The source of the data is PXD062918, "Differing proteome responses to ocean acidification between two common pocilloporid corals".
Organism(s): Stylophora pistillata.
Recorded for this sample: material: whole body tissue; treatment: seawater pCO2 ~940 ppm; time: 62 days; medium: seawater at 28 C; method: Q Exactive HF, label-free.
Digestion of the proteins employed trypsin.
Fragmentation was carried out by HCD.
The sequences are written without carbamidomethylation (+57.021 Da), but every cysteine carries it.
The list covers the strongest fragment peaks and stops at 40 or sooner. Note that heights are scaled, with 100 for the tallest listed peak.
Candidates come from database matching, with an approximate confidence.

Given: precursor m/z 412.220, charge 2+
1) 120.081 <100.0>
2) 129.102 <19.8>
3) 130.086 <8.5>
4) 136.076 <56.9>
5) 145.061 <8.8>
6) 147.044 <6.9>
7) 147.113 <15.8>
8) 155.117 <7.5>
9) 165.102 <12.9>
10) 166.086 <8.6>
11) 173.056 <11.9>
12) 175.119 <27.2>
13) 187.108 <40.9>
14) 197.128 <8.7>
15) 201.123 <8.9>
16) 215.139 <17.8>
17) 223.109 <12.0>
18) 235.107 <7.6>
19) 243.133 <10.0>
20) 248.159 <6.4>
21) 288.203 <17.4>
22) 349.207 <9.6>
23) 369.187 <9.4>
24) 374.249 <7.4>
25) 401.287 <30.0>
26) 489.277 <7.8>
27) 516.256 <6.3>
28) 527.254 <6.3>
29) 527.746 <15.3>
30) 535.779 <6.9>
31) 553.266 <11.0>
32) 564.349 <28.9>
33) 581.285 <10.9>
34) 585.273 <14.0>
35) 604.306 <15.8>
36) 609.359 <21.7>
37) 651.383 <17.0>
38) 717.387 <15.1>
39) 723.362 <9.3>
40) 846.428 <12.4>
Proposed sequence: DGSYLLR
P(correct): 0.99
Modified residues: none
Molecular formula: C36H58N10O12
Bonds covered: 5 of 6
Source protein: Dual adapter for phosphotyrosine and 3-phosphotyrosine and 3-phosphoinositide (Dapp1, A0A2B4RE70)
Protein positions: 35-41
Taxon: Stylophora pistillata
Labelled peaks:
1) 120.081 <100.0> n/a
2) 129.102 <19.8> n/a
3) 130.086 <8.5> n/a
4) 136.076 <56.9> Imm-Y
5) 145.061 <8.8> a2
6) 147.044 <6.9> n/a
7) 147.113 <15.8> n/a
8) 155.117 <7.5> n/a
9) 165.102 <12.9> n/a
10) 166.086 <8.6> n/a
11) 173.056 <11.9> b2
12) 175.119 <27.2> y1
13) 187.108 <40.9> n/a
14) 197.128 <8.7> n/a
15) 201.123 <8.9> n/a
16) 215.139 <17.8> n/a
17) 223.109 <12.0> n/a
18) 235.107 <7.6> n/a
19) 243.133 <10.0> n/a
20) 248.159 <6.4> n/a
21) 288.203 <17.4> y2
22) 349.207 <9.6> n/a
23) 369.187 <9.4> n/a
24) 374.249 <7.4> n/a
25) 401.287 <30.0> y3
26) 489.277 <7.8> n/a
27) 516.256 <6.3> n/a
28) 527.254 <6.3> n/a
29) 527.746 <15.3> n/a
30) 535.779 <6.9> n/a
31) 553.266 <11.0> n/a
32) 564.349 <28.9> y4
33) 581.285 <10.9> n/a
34) 585.273 <14.0> n/a
35) 604.306 <15.8> n/a
36) 609.359 <21.7> n/a
37) 651.383 <17.0> y5
38) 717.387 <15.1> n/a
39) 723.362 <9.3> n/a
40) 846.428 <12.4> n/a